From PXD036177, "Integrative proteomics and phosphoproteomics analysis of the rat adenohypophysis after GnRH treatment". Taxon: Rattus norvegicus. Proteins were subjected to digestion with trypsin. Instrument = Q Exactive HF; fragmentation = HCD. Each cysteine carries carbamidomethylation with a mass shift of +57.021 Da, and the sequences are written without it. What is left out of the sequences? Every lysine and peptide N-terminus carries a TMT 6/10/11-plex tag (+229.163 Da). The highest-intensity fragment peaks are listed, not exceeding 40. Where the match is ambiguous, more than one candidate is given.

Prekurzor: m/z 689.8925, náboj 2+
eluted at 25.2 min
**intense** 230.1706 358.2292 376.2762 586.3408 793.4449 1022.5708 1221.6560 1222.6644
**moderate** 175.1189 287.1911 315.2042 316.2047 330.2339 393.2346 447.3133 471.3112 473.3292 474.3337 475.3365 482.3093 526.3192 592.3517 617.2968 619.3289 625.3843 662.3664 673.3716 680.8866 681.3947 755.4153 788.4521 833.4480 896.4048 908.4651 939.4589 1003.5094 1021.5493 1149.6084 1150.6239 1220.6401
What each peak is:
m/z 230.1706: whole tag
m/z 330.2339: a1
m/z 358.2292: b1
m/z 376.2762: y1
m/z 447.3133: y2
m/z 471.3112: b2
m/z 586.3408: b3
m/z 673.3716: b4
m/z 680.8866: parent-H2O++
m/z 681.3947: parent-H2O++ isotope
m/z 793.4449: y5
m/z 908.4651: y6
m/z 1003.5094: b7
m/z 1021.5493: y7
Match: QLDSCVAK, 0.99
Mods: only the fixed ones | Matched intensity: 43% | Cleavages seen: 6 of 7 | Source protein: Protein FAM136A (Fam136a, B0BN94) | Organism: Rattus norvegicus | Measured neutral mass: 1377.770 Da
Likely co-fragmented peptide: GAPAVYSEK (2+), giving b4 526.3192, y3 592.3517, b5 625.3843, y4 755.4153, b6 788.4521, y7 1022.5708